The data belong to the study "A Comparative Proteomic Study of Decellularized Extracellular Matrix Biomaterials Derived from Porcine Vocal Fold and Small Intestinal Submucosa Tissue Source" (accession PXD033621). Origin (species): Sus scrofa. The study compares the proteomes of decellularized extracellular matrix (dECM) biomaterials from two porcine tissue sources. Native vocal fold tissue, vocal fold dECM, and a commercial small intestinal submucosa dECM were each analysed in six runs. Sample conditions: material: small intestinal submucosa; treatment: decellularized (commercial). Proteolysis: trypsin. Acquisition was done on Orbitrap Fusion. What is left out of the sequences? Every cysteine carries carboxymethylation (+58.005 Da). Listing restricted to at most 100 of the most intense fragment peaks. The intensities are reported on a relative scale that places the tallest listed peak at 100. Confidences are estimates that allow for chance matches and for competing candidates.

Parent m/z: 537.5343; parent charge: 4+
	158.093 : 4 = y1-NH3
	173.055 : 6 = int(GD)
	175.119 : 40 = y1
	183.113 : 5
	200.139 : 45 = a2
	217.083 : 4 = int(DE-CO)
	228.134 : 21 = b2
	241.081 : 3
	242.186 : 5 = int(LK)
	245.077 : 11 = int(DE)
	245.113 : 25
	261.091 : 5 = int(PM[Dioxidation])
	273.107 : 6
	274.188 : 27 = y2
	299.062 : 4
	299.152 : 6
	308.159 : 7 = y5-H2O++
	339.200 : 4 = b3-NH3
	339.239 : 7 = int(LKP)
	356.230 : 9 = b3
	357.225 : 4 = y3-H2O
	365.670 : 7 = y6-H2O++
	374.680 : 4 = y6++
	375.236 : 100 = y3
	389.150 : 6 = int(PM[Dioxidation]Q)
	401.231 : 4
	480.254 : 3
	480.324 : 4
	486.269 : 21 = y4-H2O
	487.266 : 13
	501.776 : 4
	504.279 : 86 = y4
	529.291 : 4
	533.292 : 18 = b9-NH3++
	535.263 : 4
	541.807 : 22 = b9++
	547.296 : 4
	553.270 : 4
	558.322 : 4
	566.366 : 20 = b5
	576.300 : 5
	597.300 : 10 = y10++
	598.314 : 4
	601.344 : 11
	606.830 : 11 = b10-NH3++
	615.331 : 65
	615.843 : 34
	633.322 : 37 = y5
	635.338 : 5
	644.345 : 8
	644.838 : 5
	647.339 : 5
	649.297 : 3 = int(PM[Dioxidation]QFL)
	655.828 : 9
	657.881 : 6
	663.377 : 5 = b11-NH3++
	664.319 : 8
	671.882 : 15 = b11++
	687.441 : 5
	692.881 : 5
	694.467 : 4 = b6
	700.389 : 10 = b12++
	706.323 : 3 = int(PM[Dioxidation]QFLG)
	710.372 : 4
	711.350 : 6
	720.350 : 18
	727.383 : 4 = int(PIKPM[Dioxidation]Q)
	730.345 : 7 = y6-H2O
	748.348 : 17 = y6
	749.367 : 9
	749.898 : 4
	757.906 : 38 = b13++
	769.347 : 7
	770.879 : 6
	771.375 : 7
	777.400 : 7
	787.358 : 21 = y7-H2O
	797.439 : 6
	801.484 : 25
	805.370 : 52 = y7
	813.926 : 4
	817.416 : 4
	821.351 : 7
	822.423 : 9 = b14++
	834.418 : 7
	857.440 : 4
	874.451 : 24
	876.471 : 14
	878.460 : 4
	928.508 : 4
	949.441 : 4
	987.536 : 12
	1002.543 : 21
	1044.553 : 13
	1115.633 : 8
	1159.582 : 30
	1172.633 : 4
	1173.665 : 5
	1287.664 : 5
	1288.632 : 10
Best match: NLKPIKPM[Dioxidation]QFLGDEETVR
Match confidence: probable
Alternatives: -
Chemical formula: C94H155N25O30S
Error: -0.5 ppm
Order not shown by the fragments: N1-L2, P4-I5, P7-M8, F10-L11